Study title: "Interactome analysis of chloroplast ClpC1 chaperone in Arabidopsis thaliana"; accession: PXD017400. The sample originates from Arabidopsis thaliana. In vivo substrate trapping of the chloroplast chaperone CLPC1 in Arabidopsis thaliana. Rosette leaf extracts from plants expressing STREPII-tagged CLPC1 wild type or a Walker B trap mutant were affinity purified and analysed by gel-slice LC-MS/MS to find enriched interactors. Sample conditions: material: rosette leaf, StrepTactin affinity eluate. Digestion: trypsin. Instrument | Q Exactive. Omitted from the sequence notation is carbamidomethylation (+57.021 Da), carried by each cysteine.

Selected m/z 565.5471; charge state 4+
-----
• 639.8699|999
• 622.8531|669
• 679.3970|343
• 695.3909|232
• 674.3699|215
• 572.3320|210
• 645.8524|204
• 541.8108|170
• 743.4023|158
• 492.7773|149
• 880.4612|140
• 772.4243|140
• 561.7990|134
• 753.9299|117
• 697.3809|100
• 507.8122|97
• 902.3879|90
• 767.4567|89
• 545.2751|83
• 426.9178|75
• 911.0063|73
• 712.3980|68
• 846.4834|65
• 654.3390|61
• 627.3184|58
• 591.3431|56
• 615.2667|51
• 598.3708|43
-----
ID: NGKAEDTGELTEKEIIRAER - fairly high
Precursor error: +4.0 ppm
Share of listed intensity explained: 36%
Bond coverage: 7 of 19
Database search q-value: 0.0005
Measured neutral mass: 2258.159 Da
Stretches of unproven order: N1-E5, G8-E9, K13-R20
Annotation:
mz,ion
507.8122,y8++
572.3320,y9++
615.2667,b6+
622.8531,y10++
679.3970,y11++
772.4243,y13++
880.4612,y15++
902.3879,b9+